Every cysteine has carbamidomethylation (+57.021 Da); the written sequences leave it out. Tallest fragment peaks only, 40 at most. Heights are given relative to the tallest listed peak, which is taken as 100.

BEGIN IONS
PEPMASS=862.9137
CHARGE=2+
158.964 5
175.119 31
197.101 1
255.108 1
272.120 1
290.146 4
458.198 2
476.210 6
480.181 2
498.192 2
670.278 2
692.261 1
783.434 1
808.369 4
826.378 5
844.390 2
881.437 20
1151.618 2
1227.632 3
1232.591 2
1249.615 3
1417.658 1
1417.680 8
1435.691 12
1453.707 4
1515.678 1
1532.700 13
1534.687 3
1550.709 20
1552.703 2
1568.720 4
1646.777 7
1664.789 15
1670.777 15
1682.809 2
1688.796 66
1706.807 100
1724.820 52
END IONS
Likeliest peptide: VGDIIVFDRPDGEDR + a sodium ion in place of a proton (+21.982 Da) (site open), probability 0.40
Measured neutral mass: 1723.813 Da
Fragment assignments: [(175.12, "y1"), (290.15, "y2"), (458.20, "y4-H2O"), (476.21, "y4"), (670.28, "y6-H2O"), (826.38, "y7-H2O"), (844.39, "y7"), (881.44, "b8"), (1232.59, "b11-NH3"), (1249.62, "b11"), (1417.68, "b13-H2O"), (1435.69, "b13"), (1453.71, "y12"), (1532.70, "b14-H2O"), (1550.71, "b14"), (1568.72, "y13"), (1724.82, "p")]

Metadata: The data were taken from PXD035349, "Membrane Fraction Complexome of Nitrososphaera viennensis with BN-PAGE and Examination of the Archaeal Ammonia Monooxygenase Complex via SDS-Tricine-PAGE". The sample was obtained from Nitrososphaera viennensis EN76. Sample details: strain: EN76; material: membrane fraction; medium: freshwater medium with ammonium chloride and pyruvate; setting: continuous bioreactor culture; extract: n-dodecyl-beta-D-maltoside solubilised membrane proteins, gel bands. Digestion enzyme: trypsin. Data acquired on Q Exactive HF. Fragment m/z values are singly charged equivalents where a charge could be assigned, and as recorded otherwise.